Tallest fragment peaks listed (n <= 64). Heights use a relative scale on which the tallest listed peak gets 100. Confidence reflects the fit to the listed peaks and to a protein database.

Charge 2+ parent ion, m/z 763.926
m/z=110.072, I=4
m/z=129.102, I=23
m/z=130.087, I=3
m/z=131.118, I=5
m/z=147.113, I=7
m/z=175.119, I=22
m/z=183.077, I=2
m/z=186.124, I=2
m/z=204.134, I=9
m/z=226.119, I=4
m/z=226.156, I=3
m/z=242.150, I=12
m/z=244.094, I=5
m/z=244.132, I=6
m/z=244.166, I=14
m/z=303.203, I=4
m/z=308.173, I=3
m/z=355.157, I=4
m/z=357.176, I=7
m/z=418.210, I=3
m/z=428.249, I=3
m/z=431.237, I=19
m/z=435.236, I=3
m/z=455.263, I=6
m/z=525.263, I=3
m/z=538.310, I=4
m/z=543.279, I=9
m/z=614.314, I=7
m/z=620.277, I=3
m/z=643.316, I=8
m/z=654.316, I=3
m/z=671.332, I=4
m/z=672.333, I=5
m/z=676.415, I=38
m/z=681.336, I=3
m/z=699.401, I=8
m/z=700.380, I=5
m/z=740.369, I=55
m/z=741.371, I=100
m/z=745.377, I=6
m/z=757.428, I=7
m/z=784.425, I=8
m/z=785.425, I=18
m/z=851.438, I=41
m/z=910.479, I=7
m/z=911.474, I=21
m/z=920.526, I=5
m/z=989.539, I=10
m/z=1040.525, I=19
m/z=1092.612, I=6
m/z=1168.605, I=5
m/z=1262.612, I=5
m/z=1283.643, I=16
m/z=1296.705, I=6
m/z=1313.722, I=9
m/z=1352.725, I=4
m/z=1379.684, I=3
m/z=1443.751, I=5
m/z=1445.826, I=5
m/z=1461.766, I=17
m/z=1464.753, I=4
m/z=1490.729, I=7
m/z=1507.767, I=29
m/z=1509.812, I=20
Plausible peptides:
* VNPARPTDKLPYR: 0.90
Modifications: none | Monoisotopic mass: 1525.8365 Da | Matched intensity: 21% | Bonds covered: 5 of 12 | Organism: Brachypodium distachyon | Neutral mass: 1525.837 Da | Order taken from the database: V1-N2, P3-R5, P6-D8, K9-L10, P11-Y12
Peak annotations: 175.119 y1+; 186.124 a2+; 418.210 y3-NH3+; 435.236 y3+; 538.310 b5+; 676.415 y5+; 851.438 b8+; 989.539 y8+; 1092.612 b10+; 1296.705 y11-NH3+; 1313.722 y11+; 1352.725 b12+

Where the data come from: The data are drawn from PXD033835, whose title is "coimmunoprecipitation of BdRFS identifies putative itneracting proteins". The biological material was derived from Brachypodium distachyon. Conditions of this sample: material: leaf; health: healthy; extract: co-immunoprecipitation eluate, in-gel trypsin digest. Enzyme used for proteolysis: trypsin. What were the spectra measured on? Q Exactive HF. Charge deconvolution was applied to those fragments whose charge was readable.